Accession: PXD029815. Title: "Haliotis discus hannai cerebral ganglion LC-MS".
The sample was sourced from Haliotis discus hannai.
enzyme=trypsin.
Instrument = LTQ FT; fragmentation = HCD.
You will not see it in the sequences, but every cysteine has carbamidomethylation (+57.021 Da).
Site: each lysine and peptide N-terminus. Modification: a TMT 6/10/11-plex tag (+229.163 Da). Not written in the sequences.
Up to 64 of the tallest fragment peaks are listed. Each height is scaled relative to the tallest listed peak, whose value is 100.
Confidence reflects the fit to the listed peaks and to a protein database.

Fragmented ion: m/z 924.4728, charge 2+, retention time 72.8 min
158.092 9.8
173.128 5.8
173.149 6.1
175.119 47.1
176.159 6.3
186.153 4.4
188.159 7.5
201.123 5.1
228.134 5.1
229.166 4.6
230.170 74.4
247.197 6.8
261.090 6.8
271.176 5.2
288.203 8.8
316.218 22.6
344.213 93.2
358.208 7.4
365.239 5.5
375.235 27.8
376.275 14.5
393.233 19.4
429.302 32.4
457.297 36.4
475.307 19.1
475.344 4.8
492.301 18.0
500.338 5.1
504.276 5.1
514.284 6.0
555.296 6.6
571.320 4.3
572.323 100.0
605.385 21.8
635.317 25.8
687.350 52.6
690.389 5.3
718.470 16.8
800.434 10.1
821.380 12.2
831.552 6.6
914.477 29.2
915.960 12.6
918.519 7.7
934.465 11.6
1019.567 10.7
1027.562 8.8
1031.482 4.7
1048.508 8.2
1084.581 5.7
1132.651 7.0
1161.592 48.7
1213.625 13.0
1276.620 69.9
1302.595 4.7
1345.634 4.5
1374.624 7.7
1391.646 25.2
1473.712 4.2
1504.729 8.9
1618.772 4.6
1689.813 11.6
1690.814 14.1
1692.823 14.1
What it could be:
* NLN(+0.98)DLNLGEMESLR 99%
PTMs: deamidation on N3
Molecular formula: C74[13C]4H131N20[15N]O28S
Calculated monoisotopic mass: 1846.9298 Da
Bond coverage: 13 of 13
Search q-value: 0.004
Protein: Hemocyanin type 1 (A0A7R6RYX0)
Location: 1278-1291
Residues the ladder does not order: none
Peaks accounted for:
* 158.09 = y1-NH3
* 173.13 = SL-CO internal
* 175.12 = y1
* 201.12 = SL internal
* 228.13 = LN internal
* 230.17 = cleaved tag
* 261.09 = EM internal
* 271.18 = y2-NH3
* 288.20 = y2
* 316.22 = a1
* 344.21 = b1
* 358.21 = y3-NH3
* 375.24 = y3
* 429.30 = a2
* 457.30 = b2
* 504.28 = y4
* 555.30 = b3-NH3
* 572.32 = b3
* 635.32 = y5
* 687.35 = b4
* 800.43 = b5
* 821.38 = y7
* 914.48 = b6
* 915.96 = precursor-NH3^2+
* 934.47 = y8
* 1027.56 = b7
* 1031.48 = y9-NH3
* 1048.51 = y9
* 1084.58 = b8
* 1161.59 = y10
* 1213.63 = b9
* 1276.62 = y11
* 1374.62 = y12-NH3
* 1391.65 = y12
* 1473.71 = b11
* 1504.73 = y13